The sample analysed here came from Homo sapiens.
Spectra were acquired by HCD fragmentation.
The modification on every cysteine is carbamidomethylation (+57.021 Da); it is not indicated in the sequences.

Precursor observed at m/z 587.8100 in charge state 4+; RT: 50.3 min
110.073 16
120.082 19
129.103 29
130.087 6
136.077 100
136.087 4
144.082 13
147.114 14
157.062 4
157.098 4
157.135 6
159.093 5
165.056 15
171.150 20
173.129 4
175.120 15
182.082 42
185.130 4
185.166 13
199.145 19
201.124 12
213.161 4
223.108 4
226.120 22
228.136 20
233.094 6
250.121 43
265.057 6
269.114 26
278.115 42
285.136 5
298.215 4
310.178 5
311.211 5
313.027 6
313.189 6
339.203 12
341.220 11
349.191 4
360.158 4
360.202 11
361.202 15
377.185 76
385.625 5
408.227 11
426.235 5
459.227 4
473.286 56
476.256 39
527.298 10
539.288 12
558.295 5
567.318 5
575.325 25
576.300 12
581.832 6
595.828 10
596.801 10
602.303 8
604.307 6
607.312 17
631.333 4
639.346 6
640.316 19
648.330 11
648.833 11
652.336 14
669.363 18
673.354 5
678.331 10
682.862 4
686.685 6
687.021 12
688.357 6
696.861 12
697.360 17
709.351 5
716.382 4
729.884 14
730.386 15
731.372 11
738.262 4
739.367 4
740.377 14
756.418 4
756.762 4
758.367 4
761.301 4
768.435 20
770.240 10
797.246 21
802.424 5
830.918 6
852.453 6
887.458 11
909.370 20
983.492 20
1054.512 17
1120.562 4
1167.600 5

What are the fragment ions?
ion	m/z
y(1) +Y	182.082
y(2) +S	269.114
y(5) +PQI	607.312
y(9)	983.492
y(10) +H	1120.562
y(14)^2+	729.884
y(16)^2+ +SD	830.918
y(17)^2+ +L	887.458
b(2) +NY	278.115
b(3) +V	377.185
b(4) +V	476.256
b(5) +V	575.325
b(3)-NH3	360.158
b(4)-NH3	459.227
b(5)-NH3	558.295
a(2)	250.121
a(3)	349.191
GPA internal	226.120
VVV internal	298.215
PQI internal	339.203
PQIS internal	426.235
immonium H	110.073
immonium Y	136.077
y(14)^2+ M+1	730.386

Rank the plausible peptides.
NYVVVLSDGPALHPAHAPQISY
Chance of being right: 0.99

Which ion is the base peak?
At m/z 136.077: immonium Y, corresponding to the immonium ion of tyrosine.